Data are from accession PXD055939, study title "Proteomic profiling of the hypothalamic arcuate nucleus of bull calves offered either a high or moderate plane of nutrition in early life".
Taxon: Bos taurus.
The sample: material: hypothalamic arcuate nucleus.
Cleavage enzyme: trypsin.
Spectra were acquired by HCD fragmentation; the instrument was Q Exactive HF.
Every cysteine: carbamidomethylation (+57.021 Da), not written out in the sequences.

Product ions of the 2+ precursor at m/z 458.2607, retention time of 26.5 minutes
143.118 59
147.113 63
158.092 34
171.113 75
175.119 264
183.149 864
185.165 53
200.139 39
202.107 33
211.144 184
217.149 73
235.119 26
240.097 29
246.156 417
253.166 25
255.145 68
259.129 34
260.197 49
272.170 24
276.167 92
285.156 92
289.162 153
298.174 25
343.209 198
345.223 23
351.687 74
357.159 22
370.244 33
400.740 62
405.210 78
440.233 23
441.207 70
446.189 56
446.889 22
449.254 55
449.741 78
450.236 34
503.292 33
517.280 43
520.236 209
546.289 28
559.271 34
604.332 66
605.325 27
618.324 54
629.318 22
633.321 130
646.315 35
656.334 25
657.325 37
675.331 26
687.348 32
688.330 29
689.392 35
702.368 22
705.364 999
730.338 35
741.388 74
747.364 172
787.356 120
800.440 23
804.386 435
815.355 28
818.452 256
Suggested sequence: PITSEQIK 0.90
Modified residues: none
Formula: C40H70N10O14
Theoretical neutral mass: 914.5073 Da
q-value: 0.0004
Protein match: ATP-dependent 6-phosphofructokinase (PFKP, E1BCW3)
Protein positions: 401-408
Protein's organism: Bos taurus
Neutral mass: 914.507 Da
Order taken from the database: S4-Q6
Explained peaks: 705.364 -> y(6) | 183.149 -> a(2) | 818.452 -> y(7) | 211.144 -> b(2) | 449.741 -> precursor-NH3^2 | 604.332 -> y(5) | 147.113 -> y(1) | 446.189 -> int TSEQ | 449.254 -> precursor-H2O^2 | 260.197 -> y(2) | 370.244 -> y(3)-H2O | 656.334 -> b(6) | 800.440 -> y(7)-H2O